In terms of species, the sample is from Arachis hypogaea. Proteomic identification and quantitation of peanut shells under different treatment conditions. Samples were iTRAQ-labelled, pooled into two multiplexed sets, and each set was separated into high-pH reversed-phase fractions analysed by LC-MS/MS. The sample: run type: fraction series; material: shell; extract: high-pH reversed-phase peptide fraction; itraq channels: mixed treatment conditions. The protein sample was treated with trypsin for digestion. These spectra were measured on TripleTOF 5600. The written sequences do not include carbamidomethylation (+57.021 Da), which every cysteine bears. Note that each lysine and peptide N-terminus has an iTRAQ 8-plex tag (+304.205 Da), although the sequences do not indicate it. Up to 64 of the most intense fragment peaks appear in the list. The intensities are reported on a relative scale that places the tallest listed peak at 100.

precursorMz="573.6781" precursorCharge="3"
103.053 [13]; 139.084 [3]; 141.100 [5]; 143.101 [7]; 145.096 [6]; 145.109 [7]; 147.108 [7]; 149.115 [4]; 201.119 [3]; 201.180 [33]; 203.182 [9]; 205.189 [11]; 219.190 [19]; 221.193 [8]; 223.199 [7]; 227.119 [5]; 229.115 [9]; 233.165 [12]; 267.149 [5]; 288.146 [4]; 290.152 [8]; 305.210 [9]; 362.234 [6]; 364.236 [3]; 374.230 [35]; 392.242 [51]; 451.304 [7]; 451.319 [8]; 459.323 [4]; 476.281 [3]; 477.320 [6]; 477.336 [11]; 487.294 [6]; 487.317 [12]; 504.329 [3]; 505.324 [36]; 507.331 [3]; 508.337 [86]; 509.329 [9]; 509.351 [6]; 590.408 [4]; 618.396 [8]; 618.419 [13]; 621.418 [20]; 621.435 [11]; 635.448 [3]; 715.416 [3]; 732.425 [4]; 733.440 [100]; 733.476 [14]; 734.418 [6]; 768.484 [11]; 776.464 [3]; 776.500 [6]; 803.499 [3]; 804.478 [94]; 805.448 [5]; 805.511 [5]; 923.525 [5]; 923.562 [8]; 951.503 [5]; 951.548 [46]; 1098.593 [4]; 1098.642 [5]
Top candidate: SILDAFFLGK (99%)
Chemical formula: C68[13C]14H131N17[15N]2O20; Monoisotopic mass: 1718.0228 Da; Precursor mass error: -6.0 ppm; Bond coverage: 9 of 9; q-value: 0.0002; Precursor neutral mass: 1718.012 Da
Ions assigned:
y1 451.319
y2 508.337
y3 621.418
y4 768.484
b1 392.242
b2 505.324
b3 618.419
b4 733.440
b5 804.478
b6 951.548
b7 1098.593
b2-H2O 487.317
b4-H2O 715.416
a2 477.336
a3 590.408
int LD 229.115
cleaved tag 305.210